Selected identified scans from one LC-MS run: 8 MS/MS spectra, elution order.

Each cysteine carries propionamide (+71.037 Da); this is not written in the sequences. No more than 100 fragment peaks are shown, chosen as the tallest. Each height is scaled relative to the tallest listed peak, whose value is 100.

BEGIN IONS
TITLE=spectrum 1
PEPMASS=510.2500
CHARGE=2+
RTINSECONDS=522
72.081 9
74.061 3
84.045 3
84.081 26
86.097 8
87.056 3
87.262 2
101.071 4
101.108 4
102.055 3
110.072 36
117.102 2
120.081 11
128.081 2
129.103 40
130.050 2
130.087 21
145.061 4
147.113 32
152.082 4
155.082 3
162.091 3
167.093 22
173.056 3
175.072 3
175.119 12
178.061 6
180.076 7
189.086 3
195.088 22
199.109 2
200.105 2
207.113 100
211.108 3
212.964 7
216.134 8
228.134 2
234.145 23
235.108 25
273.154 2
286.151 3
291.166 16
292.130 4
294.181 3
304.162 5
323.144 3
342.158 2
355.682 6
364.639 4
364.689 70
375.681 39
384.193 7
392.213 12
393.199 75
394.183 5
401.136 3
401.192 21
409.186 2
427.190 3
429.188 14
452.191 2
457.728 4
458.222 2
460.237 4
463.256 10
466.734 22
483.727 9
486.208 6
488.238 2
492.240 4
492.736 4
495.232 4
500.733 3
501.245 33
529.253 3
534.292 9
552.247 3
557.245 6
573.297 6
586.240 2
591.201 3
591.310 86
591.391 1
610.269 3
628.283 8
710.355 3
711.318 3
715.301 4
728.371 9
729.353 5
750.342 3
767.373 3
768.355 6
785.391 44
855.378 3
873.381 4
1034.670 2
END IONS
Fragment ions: 74.06 imm(T) | 84.08 imm(K-17) | 101.11 imm(K) | 110.07 imm(H) | 120.08 imm(F) | 129.10 y1-18 | 130.09 y1-17 | 145.06 int. GS | 147.11 y1 | 167.09 int. GH-28 | 195.09 int. GH | 200.11 int. GAA | 207.11 a2 | 216.13 y2-18 | 234.15 y2 | 235.11 b2 | 273.15 y3-18 | 291.17 y3 | 292.13 b3 | 323.14 int. GHGA | 342.16 int. FGH | 355.68 y8-18^2+ | 364.69 y8^2+ | 384.19 y9-18^2+ | 392.21 y4 | 393.20 y9^2+ | 401.19 a4 | 429.19 b4 | 457.73 y10-18^2+ | 458.22 y10-17^2+ | 463.26 y5 | 466.73 y10^2+ | 486.21 b5 | 501.25 p-18^2+ | 529.25 a6 | 534.29 y6 | 557.25 b6 | 573.30 y7-18 | 591.31 y7 | 610.27 b7-18 | 628.28 b7 | 710.36 y8-18 | 711.32 b8-18 | 728.37 y8 | 767.37 y9-18 | 785.39 y9 | 855.38 b10-18 | 873.38 b10
Peptide: SFGHGAATGSK (very strong)
Intensity explained: 79% | Bond coverage: 10 of 10 | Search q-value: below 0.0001 | Species: Bos taurus | Residues the ladder does not order: none

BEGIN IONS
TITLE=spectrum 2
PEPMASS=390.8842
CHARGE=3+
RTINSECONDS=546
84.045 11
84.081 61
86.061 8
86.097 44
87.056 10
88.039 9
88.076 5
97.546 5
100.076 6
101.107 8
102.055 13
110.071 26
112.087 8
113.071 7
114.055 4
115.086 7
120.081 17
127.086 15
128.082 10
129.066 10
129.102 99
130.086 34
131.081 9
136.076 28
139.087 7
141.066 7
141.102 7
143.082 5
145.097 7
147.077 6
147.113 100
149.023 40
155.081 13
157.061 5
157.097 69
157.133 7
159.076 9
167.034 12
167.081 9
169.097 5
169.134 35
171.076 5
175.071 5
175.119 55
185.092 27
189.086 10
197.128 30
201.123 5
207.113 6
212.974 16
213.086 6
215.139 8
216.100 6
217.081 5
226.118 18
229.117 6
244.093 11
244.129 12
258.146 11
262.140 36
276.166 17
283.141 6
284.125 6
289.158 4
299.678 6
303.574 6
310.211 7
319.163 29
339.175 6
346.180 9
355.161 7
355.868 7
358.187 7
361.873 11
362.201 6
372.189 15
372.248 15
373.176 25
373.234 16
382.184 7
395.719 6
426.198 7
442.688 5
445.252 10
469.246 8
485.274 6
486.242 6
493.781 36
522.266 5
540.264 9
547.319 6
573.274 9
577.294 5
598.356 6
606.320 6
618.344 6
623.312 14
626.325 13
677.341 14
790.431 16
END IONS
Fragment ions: 84.05 imm(Q-17) | 84.08 imm(K-17) | 86.10 imm(L/I) | 101.11 imm(K) | 110.07 imm(H) | 129.10 y1-18 | 130.09 y1-17 | 147.11 y1 | 157.10 a2 | 167.08 b2-18 | 185.09 b2 | 310.21 int. PVI | 339.18 y6^2+ | 361.87 y10^3+ | 395.72 y7^2+ | 445.25 y8^2+ | 469.25 y4 | 485.27 y9-17^2+ | 493.78 y9^2+ | 547.32 b6-18 | 606.32 y5 | 677.34 y6 | 790.43 y7
Peptide: SPPVIAHGQHK (very strong)
Intensity explained: 42% | Bond coverage: 8 of 10 | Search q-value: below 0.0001 | Species: Bos taurus | Residues the ladder does not order: G8-H10

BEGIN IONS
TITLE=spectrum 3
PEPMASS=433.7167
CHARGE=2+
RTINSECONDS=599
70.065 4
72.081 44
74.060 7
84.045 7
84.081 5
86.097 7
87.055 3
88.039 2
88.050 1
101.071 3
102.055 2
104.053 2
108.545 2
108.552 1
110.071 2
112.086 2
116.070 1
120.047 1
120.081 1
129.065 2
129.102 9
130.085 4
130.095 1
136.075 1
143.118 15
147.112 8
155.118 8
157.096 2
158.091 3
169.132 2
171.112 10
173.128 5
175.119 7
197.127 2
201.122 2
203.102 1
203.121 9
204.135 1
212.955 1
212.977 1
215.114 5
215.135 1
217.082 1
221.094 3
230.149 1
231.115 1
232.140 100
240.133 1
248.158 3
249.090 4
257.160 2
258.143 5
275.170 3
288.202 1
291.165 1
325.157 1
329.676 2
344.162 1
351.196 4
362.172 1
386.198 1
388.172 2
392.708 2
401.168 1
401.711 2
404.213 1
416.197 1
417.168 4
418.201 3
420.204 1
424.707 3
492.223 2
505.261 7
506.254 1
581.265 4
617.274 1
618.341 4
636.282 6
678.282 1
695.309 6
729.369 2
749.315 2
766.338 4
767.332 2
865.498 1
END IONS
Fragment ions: 74.06 imm(T) | 84.05 imm(E-18) | 84.08 imm(K-17) | 86.10 imm(L/I) | 101.07 imm(Q) | 102.06 imm(E) | 104.05 imm(M) | 120.05 a1 | 129.10 y1-18 | 130.09 y1-17 | 147.11 y1 | 221.09 a2 | 249.09 b2 | 257.16 y2-18 | 258.14 y2-17 | 275.17 y2 | 344.16 b3-18 | 351.20 y6-18^2+ | 362.17 b3 | 386.20 y3-18 | 404.21 y3 | 424.71 p-18^2+ | 505.26 y4 | 618.34 y5
Peptide: M[Oxidation]TITEQK (strong)
Intensity explained: 24% | Bond coverage: 5 of 6 | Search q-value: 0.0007 | Species: Bos taurus | Residues the ladder does not order: M1-T2

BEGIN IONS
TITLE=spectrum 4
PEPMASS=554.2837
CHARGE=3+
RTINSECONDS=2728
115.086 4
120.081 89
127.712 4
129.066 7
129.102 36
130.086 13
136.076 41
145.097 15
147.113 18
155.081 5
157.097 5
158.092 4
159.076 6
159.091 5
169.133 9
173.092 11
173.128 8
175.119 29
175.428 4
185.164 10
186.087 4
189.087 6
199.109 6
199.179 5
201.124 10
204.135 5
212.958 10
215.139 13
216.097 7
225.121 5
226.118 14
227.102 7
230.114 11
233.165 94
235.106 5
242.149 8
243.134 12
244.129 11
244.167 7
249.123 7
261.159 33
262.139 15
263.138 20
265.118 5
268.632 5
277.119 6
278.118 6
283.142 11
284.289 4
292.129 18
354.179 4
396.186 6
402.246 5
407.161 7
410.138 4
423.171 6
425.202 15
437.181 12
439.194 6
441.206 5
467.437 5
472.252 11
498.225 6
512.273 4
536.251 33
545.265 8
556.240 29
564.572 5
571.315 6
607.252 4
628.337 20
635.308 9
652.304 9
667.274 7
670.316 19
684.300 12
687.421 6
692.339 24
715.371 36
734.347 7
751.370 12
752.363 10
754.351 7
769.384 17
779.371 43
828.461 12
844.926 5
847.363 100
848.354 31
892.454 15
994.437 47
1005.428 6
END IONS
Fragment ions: 145.10 a2 | 155.08 b2-18 | 158.09 y1-17 | 173.09 b2 | 175.12 y1 | 226.12 int. AGP | 230.11 b3 | 244.13 int. SGV | 268.63 y4^2+ | 283.14 int. GPQ | 354.18 int. AGPQ | 437.18 y3 | 441.21 int. PQSQ | 472.25 y4-64 | 536.25 y4 | 571.32 y5-64 | 628.34 y6-64 | 652.30 b7-18 | 670.32 b7 | 692.34 y6 | 715.37 y7-64 | 751.37 b8-18 | 752.36 b8-17 | 769.38 b8 | 779.37 y7 | 828.46 y8-64 | 892.45 y8
Peptide: TAGPQSQVLSGVVM[Oxidation]DR (very strong)
Intensity explained: 31% | Bond coverage: 9 of 15 | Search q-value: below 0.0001 | Species: Bos taurus | Residues the ladder does not order: T1-A2, P4-Q7, G11-V12, M14-D15
Likely also present: IFYQMYDK [z=2] - 147.11 y1 | 261.16 b2 | 262.14 y2 | 425.20 y3 | 556.24 y4 | 684.30 y5 | 847.36 y6 | 994.44 y7

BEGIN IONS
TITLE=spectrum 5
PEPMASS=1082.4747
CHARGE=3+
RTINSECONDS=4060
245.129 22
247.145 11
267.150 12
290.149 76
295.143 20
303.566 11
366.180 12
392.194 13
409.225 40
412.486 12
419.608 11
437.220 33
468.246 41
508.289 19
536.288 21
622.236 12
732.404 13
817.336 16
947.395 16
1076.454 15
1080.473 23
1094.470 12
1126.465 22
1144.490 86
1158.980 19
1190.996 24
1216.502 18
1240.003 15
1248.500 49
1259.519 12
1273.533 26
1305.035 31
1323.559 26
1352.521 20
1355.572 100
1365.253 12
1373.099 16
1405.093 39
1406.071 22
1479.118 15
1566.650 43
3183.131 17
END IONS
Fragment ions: 247.15 int. FV | 267.15 int. FF-28 | 290.15 b3 | 295.14 int. FF | 366.18 int. AFF | 409.23 a4 | 437.22 b4 | 468.25 y4 | 508.29 a5 | 536.29 b5 | 732.40 b7-18 | 817.34 y7 | 947.40 y16^2+ | 1076.45 p-18^3+ | 1094.47 y19-64^2+ | 1126.47 y19^2+ | 1144.49 y10 | 1191.00 y20^2+ | 1216.50 y21-64^2+ | 1240.00 y21-17^2+ | 1248.50 y21^2+ | 1259.52 y11 | 1305.04 y22^2+ | 1323.56 b23-17^2+ | 1355.57 y23^2+ | 1373.10 y24-64^2+ | 1405.09 y24^2+
Peptide: AAFFVTLDETEQGYREEDPETSM[Oxidation]DSYAK (strong)
Intensity explained: 74% | Bond coverage: 12 of 27 | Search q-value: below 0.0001 | Species: Bos taurus | Residues the ladder does not order: A1-F3, T10-Q12, G13-E17, P19-T21, S22-D24, S25-K28

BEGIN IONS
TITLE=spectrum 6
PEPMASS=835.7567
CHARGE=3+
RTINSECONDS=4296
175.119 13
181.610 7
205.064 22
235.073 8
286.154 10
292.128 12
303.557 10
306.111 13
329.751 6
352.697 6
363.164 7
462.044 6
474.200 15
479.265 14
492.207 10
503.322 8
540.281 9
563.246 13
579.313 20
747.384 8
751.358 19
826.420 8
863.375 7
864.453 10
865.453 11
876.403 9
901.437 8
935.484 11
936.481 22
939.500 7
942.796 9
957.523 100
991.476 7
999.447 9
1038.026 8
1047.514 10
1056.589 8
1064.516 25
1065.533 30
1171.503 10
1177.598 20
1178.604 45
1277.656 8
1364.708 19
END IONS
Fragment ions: 292.13 b3 | 363.16 b4 | 479.27 y9^2+ | 503.32 y5 | 563.25 b6 | 747.38 y7 | 864.45 y17-17^2+ | 957.52 y9 | 1056.59 y10
Peptide: GYAAAEPTANGVSM[Oxidation]LVPIEDVGSLK (strong)
Intensity explained: 28% | Bond coverage: 7 of 24 | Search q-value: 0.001 | Species: Bos taurus | Residues the ladder does not order: G1-A3, A5-E6, P7-L15, P17-I18, E19-D20, V21-K25
Likely also present: M[Oxidation]GTSVLEALGDGEFVK [z=2] - 205.06 b2 | 306.11 b3 | 492.21 b5 | 579.31 y5 | 751.36 y7 | 935.48 y9 | 1064.52 y10

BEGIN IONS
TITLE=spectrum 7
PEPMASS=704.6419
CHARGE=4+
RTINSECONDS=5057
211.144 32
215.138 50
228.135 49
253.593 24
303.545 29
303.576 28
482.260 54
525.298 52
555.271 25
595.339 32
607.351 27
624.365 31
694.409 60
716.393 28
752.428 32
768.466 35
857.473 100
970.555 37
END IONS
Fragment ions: 211.14 int. PI | 215.14 int. LT | 228.14 b2 | 482.26 y4 | 525.30 int. PSVLQ | 555.27 int. PTLNE | 595.34 y5 | 607.35 b6-17 | 624.37 b6 | 694.41 y6 | 752.43 b7 | 857.47 y7 | 970.56 y8
Peptide: LNPSVLQPILTDPTLNELYVISTFK (strong)
Intensity explained: 80% | Bond coverage: 8 of 24 | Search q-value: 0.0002 | Species: Bos taurus | Residues the ladder does not order: L1-N2, P3-L6, P8-E17, S22-K25

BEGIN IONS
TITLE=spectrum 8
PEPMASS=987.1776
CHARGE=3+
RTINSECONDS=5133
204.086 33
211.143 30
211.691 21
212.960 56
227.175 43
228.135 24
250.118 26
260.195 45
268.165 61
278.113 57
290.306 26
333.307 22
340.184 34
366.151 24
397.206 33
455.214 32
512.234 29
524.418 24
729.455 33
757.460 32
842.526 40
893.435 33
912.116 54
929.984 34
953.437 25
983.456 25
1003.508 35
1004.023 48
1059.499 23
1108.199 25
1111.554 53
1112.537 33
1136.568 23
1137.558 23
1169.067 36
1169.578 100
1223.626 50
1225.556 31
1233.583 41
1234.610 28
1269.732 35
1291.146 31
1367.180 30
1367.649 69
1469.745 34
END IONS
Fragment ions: 227.18 b2 | 260.20 y2 | 268.17 int. IGP | 340.18 int. PLE | 397.21 int. GPLE | 455.21 int. PLED | 729.46 y6 | 842.53 y7 | 929.98 y15^2+ | 1003.51 y16^2+ | 1059.50 b18^2+ | 1111.55 y18^2+ | 1169.07 y19^2+ | 1233.58 y20^2+ | 1367.18 y23^2+
Peptide: IIGPLEDSEFFNQDDFHLLENIILK (strong)
Intensity explained: 35% | Bond coverage: 9 of 24 | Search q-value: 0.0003 | Species: Bos taurus | Residues the ladder does not order: G3-L5, S8-E9, F11-L18, E20-I23, L24-K25

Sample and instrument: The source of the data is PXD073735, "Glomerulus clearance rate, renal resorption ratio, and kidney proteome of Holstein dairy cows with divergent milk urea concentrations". The sample under study is from Bos taurus. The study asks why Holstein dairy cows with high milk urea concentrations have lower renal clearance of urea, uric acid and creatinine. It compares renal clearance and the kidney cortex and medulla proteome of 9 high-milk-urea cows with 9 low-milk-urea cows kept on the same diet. Peptides were generated by digestion with trypsin. Note that the instrument was Q Exactive HF.